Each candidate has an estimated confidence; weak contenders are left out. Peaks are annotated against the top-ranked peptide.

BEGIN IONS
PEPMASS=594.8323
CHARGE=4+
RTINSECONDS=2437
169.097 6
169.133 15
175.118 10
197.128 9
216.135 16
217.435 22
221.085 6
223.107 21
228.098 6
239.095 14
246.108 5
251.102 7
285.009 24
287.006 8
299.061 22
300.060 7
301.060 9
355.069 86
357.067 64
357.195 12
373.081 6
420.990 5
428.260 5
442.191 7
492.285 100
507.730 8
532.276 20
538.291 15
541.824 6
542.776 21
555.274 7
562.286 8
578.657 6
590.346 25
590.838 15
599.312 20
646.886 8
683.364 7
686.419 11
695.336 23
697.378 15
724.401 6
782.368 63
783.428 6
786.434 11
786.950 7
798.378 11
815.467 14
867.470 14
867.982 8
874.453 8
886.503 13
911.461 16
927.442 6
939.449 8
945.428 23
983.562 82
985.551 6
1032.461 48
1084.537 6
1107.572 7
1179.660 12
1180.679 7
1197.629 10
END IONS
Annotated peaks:
686.419	y6
815.467	y7 +E
886.503	y8 +A
983.562	y9 +P
492.285	y9(2+)
541.824	y10(2+) +V
590.346	y11(2+) +P
646.886	y12(2+) +L
783.428	y15(2+) +ASD
867.470	y17(2+) +PA
578.657	y17(3+)
1084.537	b11
542.776	b11(2+)
1197.629	b12 +L
599.312	b12(2+)
697.378	b14(2+) +PV
874.453	b18(2+)
357.195	internal KPM
442.191	internal PAASD
555.274	internal PAASDL
Peptide call: ASKPMKPAASDLPVPAEGVRNIK
Estimated probability: 0.90
Competing matches: none
Calculated monoisotopic mass: 2375.2995 Da
Mass error: +0.2 ppm
Protein's organism: Mus musculus
Neutral mass: 2375.300 Da
Order taken from the database: A1-K6, P7-A8, A9-D11, V19-K23
Probable second peptide in the scan: SASYSYLEDR [z=2] - y1 175.118, b3 246.108, y5 695.336, y6 782.368, y7 945.428, y8 1032.461

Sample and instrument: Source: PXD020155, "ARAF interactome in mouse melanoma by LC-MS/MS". Species of origin: Mus musculus. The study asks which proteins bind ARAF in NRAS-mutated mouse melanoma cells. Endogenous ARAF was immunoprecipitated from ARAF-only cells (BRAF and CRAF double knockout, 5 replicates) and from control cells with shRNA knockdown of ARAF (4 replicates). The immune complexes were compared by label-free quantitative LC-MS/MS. Protein cleavage by trypsin. Which instrument and fragmentation? Q Exactive HF-X and HCD.